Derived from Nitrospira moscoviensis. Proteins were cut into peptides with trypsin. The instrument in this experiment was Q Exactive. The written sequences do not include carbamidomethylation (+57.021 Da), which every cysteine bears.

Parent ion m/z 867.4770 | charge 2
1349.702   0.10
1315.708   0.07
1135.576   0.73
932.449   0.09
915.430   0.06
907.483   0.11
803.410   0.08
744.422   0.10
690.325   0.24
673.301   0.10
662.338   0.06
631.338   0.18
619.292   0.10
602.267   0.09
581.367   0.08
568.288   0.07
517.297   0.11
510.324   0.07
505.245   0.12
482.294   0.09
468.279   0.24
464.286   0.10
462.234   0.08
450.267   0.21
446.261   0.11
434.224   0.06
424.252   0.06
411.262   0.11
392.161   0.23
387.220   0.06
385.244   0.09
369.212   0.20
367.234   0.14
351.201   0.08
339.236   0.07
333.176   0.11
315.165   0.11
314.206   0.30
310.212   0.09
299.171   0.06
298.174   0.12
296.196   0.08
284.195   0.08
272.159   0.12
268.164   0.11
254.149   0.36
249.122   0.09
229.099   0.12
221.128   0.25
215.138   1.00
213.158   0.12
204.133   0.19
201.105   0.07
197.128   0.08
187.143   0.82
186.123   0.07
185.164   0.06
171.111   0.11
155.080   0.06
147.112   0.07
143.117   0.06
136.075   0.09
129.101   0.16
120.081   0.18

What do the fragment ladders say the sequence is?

The precursor m/z of 867.4770 at charge 2+ translates to a neutral mass of 1732.939 Da.

y ions, from the C-terminus, starting at water plus a proton (19.018):
y1 147.112: +128.094 = K
y2 204.133: +57.021 = G
y3 333.176: +129.043 = E
y4 446.261: +113.085 = L/I
y5 517.297: +71.036 = A
y6 631.338: +114.041 = N
y7 744.422: +113.084 = L/I
y8 907.483: +163.061 = Y
y10 1135.576: +228.093 = a gap, perhaps D + L/I, or E + V, or M + P, or N + N
y12 1349.702: +214.126 = a gap, perhaps L/I + T
Last y ion to MH+: 384.24 = residues not identified by this step

b series read N-terminus first; origin at a proton (1.007):
b2 215.138: +214.131 = a gap, perhaps L/I + T
b3 314.206: +99.068 = V
b4 385.244: +71.038 = A

So far the sequence reads [gap 214.131]VA[gap 214.126][gap 228.093]YLNALEGK, with masses in place of the unread parts. L stands for leucine or isoleucine, which have the same mass.

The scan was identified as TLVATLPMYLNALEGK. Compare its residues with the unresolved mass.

The gap of 214.131 is TL, calculated 214.132.
The gap of 214.126 is TL, calculated 214.132.
The gap of 228.093 is PM, calculated 228.093.
The whole peptide comes to 1732.943 Da, against 1732.939 measured.

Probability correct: 0.99
Assigned peaks:
- y1-H2O, 129.101
- imm. Y, 136.075
- int(VA-CO), 143.117
- y1, 147.112
- int(VA), 171.111
- int(LV-CO), 185.164
- y2-H2O, 186.123
- a2, 187.143
- b2-H2O, 197.128
- int(PM-CO), 201.105
- y2, 204.133
- int(LV), 213.158
- b2, 215.138
- int(PM), 229.099
- int(VAT-H2O), 254.149
- int(VAT), 272.159
- int(LVA), 284.195
- b3-H2O, 296.196
- int(LNA), 299.171
- b3, 314.206
- y3-H2O, 315.165
- y3, 333.176
- b4-H2O, 367.234
- b4, 385.244
- int(PMY), 392.161
- y4, 446.261
- int(YLNA), 462.234
- b5-H2O, 468.279
- int(LPMY), 505.245
- y5, 517.297
- y10++, 568.288
- b6-H2O, 581.367
- int(PMYLN), 619.292
- y6, 631.338
- int(PMYLNA), 690.325
- y7, 744.422
- y8, 907.483
- y10, 1135.576
- y12, 1349.702